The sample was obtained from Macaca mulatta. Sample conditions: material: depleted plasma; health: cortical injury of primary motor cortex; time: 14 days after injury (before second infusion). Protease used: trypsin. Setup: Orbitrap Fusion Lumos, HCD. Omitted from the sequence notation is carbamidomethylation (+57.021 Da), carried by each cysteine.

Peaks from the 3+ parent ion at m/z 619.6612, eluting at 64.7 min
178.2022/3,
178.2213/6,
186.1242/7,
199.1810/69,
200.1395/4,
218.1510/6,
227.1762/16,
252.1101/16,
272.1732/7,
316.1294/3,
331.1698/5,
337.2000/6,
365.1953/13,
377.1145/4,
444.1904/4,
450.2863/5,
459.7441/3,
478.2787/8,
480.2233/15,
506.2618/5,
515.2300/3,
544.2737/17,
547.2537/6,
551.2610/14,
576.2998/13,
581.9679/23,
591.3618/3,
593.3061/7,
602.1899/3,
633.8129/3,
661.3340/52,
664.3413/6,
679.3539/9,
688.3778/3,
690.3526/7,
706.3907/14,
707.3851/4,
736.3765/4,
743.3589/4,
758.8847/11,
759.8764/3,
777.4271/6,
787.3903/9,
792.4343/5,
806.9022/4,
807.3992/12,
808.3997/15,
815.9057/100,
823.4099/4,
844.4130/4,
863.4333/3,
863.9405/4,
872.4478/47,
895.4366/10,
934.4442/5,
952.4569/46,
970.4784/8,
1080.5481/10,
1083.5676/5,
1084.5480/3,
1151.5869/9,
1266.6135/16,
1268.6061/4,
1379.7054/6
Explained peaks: y2 = 218.1510 | y5 = 661.3340 | y5(2+) = 331.1698 | y6 = 808.3997 | y7 = 895.4366 | y8 = 952.4569 | y9 = 1080.5481 | y10 = 1151.5869 | y10(2+) = 576.2998 | y11 = 1266.6135 | y11(2+) = 633.8129 | y12 = 1379.7054 | y12(2+) = 690.3526 | y13(2+) = 758.8847 | y14(2+) = 787.3903 | y15(2+) = 815.9057 | y15(3+) = 544.2737 | y16(2+) = 872.4478 | y16(3+) = 581.9679 | b2 = 227.1762 | b5 = 478.2787 | b6 = 591.3618 | b7 = 706.3907 | b8 = 777.4271 | y2-H2O = 200.1395 | y4-NH3 = 547.2537 | y8-H2O = 934.4442 | y15-H2O(2+) = 806.9022 | y15-NH3(2+) = 807.3992 | y16-H2O(2+) = 863.4333 | y16-NH3(2+) = 863.9405 | b7-H2O = 688.3778 | a2 = 199.1810 | a5 = 450.2863 | KG internal = 186.1242 | GGH internal = 252.1101 | PW[+31.9898] internal = 316.1294 | LGGH internal = 365.1953 | PW[+31.9898]Q internal = 444.1904 | PW[+31.9898]QA internal = 515.2300
Putative peptide: ILGGHLDAKGSFPW[+31.9898]QAK
ID confidence: 85%
Not ruled out: something else 15%
Mods: dioxidation on W14
Monoisotopic mass: 1855.9581 Da
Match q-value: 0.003
Residues the ladder does not order: P13-Q15, A16-K17